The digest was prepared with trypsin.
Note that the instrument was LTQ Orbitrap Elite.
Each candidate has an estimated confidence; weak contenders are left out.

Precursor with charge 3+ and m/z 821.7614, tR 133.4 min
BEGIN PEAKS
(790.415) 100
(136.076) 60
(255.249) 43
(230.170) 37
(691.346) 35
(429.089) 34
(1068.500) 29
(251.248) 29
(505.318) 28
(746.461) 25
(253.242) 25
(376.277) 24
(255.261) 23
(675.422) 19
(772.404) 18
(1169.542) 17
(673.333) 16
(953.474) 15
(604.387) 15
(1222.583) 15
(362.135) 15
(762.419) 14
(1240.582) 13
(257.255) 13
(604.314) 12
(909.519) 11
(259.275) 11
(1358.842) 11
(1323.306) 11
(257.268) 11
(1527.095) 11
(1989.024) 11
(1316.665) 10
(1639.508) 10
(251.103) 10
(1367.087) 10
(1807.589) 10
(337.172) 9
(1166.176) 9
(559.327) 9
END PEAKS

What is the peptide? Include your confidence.
(+229.16)-STGESVYDTAVQSYAAVEK(+229.16) (0.99)

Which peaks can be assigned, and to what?
136.076 is imm(Y), 230.170 is cleaved tag, 251.103 is internal-SY, 376.277 is y1, 505.318 is y2, 604.314 is b4, 604.387 is y3, 673.333 is b5-H2O, 675.422 is y4, 691.346 is b5, 746.461 is y5, 762.419 is a6, 772.404 is b6-H2O, 790.415 is b6, 909.519 is y6, 953.474 is b7, 1068.500 is b8, 1169.542 is b9, 1222.583 is b10-H2O, 1240.582 is b10, 1989.024 is y16

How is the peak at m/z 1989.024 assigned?
The peak at m/z 1989.024 is the ion y16, which here means the last 16 residues (ESVYDTAVQSYAAVEK), charge 1+.